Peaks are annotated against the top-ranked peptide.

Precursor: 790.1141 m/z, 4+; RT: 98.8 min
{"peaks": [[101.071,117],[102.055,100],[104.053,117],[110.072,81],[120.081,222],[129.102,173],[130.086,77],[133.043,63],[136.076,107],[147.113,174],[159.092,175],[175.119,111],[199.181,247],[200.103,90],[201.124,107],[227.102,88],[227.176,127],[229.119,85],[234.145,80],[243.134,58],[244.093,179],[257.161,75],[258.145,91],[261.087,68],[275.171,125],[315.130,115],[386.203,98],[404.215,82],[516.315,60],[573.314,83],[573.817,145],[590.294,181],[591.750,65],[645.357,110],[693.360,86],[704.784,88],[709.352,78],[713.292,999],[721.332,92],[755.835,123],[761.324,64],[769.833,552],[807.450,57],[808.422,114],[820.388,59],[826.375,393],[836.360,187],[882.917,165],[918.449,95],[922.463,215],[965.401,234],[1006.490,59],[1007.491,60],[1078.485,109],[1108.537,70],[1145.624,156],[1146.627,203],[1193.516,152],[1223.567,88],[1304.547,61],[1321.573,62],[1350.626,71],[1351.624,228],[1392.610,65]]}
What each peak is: b12^2 at 713.29, b13^2 at 769.83, b14^2 at 826.38, internal-IL-CO at 199.18, y7 at 965.40, y6 at 836.36, y4 at 590.29, internal-QD at 244.09, W immonium at 159.09, y1 at 147.11, y1-H2O at 129.10, b15^2 at 882.92, y9 at 1193.52, internal-IL at 227.18, y2 at 275.17, Q immonium at 101.07, M immonium at 104.05, internal-AQD at 315.13, y8 at 1078.49, internal-DL-CO at 201.12, E immonium at 102.06, y3-H2O at 386.20, y5 at 721.33, y2-NH3 at 258.15, internal-AQ at 200.10, b12-NH3^2 at 704.78, internal-DL at 229.12, y3 at 404.22, H immonium at 110.07, y1-NH3 at 130.09, y2-H2O at 257.16, y11 at 1392.61, b10^2 at 591.75, b13-NH3^2 at 761.32, y10 at 1321.57, y10-NH3 at 1304.55, internal-LE at 243.13
Possible sequences:
#1 KADLHDEEDEQDILLAQDLEDMWEQK via the M+1 peak | 90%
PTMs: none
Molecular formula: C134H206N34O52S
Calculated mass: 3155.4241 Da
Share of listed intensity explained: 67%
Bonds covered: 15 of 25
Taxon: Homo sapiens
Order taken from the database: K1-E10, Q11-D12

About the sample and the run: Origin (species): Homo sapiens. The sample: material: kidney tissue; method: LC-MS/MS, Q Exactive HF. Digestion of the proteins employed trypsin. Fragmentation method: HCD.